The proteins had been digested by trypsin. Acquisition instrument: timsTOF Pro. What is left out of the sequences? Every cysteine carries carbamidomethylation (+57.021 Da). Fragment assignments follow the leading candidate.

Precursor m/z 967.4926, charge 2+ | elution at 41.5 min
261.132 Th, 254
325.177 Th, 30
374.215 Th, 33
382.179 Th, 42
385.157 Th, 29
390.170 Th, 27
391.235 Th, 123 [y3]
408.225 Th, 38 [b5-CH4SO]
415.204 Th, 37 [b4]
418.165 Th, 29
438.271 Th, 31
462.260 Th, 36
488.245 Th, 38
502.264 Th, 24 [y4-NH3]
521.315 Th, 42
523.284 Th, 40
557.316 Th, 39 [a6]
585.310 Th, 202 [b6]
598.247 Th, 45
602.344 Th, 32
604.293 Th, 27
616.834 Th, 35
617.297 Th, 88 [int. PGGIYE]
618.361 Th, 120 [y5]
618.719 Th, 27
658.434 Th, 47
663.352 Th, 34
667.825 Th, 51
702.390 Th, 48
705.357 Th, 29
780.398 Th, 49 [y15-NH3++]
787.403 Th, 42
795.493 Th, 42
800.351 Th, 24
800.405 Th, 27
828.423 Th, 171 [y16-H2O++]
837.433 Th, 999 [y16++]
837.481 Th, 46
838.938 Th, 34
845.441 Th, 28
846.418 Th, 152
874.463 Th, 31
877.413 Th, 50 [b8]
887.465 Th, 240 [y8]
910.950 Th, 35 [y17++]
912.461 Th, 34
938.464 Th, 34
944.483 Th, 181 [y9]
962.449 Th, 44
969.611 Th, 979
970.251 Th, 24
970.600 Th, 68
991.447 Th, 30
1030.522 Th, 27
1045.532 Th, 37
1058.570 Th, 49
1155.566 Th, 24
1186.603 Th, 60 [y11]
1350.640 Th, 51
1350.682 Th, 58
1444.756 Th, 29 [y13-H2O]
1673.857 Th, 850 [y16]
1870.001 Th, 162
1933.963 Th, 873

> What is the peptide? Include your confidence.
LM(ox)PGGIYELGGPDVQPFK
How sure: 99%